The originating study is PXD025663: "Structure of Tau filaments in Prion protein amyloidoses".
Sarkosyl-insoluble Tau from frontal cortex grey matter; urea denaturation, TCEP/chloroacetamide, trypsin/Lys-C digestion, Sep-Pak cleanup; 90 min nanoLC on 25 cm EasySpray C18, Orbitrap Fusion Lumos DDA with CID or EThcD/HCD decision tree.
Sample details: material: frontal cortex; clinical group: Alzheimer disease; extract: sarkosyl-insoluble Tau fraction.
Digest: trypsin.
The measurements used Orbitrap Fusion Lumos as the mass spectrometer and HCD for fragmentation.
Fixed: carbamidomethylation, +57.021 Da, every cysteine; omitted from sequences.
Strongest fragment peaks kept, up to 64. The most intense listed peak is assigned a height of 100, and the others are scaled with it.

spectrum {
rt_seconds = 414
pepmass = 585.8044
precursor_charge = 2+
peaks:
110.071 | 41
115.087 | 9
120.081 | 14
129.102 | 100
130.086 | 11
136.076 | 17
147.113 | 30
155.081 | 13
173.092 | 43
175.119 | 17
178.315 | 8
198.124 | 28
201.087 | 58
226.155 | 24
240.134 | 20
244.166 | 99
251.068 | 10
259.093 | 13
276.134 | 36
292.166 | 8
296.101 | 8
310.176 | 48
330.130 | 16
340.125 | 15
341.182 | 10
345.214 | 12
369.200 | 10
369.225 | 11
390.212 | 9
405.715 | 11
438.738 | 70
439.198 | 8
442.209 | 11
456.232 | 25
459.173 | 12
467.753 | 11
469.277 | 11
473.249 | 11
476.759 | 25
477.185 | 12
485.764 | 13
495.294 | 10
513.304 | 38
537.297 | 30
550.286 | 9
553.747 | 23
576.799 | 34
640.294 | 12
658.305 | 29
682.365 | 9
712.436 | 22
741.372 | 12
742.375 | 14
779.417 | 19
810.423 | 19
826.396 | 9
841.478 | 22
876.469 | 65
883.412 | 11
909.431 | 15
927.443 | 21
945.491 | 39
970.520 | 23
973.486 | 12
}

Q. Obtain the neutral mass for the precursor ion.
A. Neutral mass: 1169.594 Da; formula: (m/z − 1.00728) × 2.

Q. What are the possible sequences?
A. {"AEEEKAPATPK": 0.99}

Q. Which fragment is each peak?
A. {"y1-18": 129.102, "y1-17": 130.086, "y1": 147.113, "a2": 173.092, "b2": 201.087, "y2-18": 226.155, "int. APA": 240.134, "y2": 244.166, "b3": 330.130, "int. APAT": 341.182, "y3": 345.214, "b4": 459.173, "y9-18^2": 476.759, "y9^2": 485.764, "y5-18": 495.294, "y5": 513.304, "y10^2": 550.286, "p-18^2": 576.799, "b6-18": 640.294, "b6": 658.305, "y7": 712.436, "b8": 826.396, "y8": 841.478, "b9-18": 909.431, "b9": 927.443, "y9": 970.520}

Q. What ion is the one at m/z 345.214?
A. m/z 345.214 is y3: the last 3 residues (TPK), charge 1+.

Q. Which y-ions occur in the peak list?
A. y1, y2, y3, y5, y7, y8, y9 and y10.